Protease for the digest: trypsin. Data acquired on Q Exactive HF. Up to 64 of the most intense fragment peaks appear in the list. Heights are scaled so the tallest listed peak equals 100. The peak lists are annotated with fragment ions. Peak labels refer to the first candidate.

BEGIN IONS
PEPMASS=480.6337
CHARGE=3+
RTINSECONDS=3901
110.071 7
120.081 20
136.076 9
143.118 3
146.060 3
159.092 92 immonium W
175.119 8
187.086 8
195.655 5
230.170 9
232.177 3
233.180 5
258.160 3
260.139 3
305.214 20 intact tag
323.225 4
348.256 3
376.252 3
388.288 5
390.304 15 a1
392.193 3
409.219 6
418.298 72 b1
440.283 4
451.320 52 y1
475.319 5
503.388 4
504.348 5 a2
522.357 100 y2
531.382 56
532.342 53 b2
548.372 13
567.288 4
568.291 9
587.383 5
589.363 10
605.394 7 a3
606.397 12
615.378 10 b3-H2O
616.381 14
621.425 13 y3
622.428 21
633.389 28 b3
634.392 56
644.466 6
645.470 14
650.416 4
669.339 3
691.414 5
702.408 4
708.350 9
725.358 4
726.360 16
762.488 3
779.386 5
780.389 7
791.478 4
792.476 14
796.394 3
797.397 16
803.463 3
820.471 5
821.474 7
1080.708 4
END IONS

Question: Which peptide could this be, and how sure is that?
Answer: [+304.2071]-INTWVAK[+304.2071]
Estimated probability: 98%
Runners-up: -
Likely co-fragmented peptide: [+304.2071]-LIIAGTSAYAR/3 at m/z 480.62, with y1 175.119, y3 409.219, b2 531.382, y5 567.288, b3 644.466, y7 725.358, y8 796.394